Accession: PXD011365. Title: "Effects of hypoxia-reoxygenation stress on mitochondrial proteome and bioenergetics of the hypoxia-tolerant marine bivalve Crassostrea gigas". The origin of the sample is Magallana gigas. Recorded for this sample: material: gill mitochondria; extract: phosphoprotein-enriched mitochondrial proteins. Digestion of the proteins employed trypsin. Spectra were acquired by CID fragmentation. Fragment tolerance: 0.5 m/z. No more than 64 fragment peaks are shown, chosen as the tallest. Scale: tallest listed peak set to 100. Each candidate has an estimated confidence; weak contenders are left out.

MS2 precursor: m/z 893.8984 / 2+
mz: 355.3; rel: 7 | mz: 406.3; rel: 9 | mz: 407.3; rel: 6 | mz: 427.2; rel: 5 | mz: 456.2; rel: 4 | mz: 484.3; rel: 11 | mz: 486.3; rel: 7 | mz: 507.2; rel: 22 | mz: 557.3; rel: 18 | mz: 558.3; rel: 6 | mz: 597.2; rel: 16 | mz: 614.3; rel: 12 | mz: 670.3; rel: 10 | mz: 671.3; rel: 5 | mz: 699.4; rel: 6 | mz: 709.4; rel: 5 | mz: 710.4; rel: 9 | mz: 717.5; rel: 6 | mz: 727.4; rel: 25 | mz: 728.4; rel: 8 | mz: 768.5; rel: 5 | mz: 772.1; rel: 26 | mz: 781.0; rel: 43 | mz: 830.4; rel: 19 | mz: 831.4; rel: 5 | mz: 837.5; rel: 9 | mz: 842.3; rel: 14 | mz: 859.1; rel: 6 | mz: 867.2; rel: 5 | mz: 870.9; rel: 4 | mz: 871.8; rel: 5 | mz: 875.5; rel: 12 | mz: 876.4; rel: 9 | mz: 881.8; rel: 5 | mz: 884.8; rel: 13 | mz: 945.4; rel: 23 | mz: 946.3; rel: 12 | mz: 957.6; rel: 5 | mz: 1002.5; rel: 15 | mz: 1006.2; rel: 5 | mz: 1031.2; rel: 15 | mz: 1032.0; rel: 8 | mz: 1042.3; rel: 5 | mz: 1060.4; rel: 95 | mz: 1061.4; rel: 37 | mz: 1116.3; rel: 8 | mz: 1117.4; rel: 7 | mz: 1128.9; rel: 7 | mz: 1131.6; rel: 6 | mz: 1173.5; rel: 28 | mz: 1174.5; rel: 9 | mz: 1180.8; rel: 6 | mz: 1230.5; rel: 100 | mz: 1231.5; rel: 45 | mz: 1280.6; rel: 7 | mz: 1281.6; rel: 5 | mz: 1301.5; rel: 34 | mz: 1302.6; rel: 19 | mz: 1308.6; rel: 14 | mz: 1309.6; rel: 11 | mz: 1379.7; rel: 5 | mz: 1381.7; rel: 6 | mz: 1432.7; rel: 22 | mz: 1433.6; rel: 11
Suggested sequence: LLQMAGIDDC[Carbamidomethyl]YTC[Carbamidomethyl]AR
Confidence: firm, 99%
Other candidates: nothing close
Modified residues: carbamidomethylation on C10 and carbamidomethylation on C13
Elemental formula: C73H119N21O25S3
Theoretical neutral mass: 1785.7848 Da
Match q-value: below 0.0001
Residues the ladder does not order: C13-R15
Marked peaks:
ion	m/z
b3	355.3
y3	406.3
b4	486.3
y4	507.2
b5	557.3
b5 13C	558.3
b6-NH3	597.2
b6	614.3
y5	670.3
y5 13C	671.3
a7	699.4
b7-H2O	709.4
b7-NH3	710.4
b7	727.4
b7 13C	728.4
y13++	781.0
y6	830.4
y6 13C	831.4
y14++	837.5
b8	842.3
precursor-H2O++	884.8
y7	945.4
y7 13C	946.3
b9	957.6
y8-H2O	1042.3
y8	1060.4
y8 13C	1061.4
y9	1173.5
y9 13C	1174.5
y10	1230.5
y10 13C	1231.5
b11	1280.6
b11 13C	1281.6
y11	1301.5
y11 13C	1302.6
b12	1381.7
y12	1432.7
y12 13C	1433.6